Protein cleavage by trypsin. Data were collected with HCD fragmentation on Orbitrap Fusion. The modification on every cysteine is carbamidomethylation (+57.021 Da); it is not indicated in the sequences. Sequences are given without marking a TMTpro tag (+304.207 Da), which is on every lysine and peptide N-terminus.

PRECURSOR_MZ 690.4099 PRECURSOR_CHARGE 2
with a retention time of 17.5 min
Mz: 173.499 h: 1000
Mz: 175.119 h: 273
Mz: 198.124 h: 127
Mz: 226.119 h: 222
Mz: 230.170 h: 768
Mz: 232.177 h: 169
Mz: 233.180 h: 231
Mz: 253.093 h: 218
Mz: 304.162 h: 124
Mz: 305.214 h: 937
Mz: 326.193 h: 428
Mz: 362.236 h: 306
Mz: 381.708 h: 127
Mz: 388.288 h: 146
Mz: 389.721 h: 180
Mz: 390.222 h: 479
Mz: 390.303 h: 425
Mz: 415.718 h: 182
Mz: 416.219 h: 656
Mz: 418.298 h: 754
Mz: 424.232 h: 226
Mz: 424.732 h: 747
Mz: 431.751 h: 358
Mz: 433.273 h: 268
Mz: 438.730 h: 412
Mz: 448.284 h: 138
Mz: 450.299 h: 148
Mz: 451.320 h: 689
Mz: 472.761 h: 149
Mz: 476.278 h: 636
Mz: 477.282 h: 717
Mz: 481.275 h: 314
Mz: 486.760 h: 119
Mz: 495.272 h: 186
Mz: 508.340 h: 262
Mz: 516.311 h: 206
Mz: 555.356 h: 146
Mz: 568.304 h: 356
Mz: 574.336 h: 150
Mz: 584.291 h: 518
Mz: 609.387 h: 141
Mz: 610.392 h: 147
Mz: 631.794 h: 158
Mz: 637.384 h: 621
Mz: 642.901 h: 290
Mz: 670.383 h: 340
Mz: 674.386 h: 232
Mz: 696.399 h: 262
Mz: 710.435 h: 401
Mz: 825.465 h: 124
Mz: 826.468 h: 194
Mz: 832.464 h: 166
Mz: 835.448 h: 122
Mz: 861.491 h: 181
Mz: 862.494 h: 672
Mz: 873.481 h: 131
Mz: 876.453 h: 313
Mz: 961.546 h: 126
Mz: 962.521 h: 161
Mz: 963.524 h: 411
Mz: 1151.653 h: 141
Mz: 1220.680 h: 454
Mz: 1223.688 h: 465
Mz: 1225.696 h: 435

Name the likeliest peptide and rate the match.
- IHDTTGK (confidence 99%)

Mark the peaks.
305.214 -> cleaved tag, 418.298 -> b1, 451.320 -> y1, 390.303 -> a1, 710.435 -> y4, 670.383 -> b3, 508.340 -> y2, 962.521 -> y6, 472.761 -> y6-H2O++, 555.356 -> b2, 609.387 -> y3, 825.465 -> y5

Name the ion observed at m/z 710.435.
m/z 710.435 corresponds to y4, i.e. the last 4 residues (TTGK), charge 1+.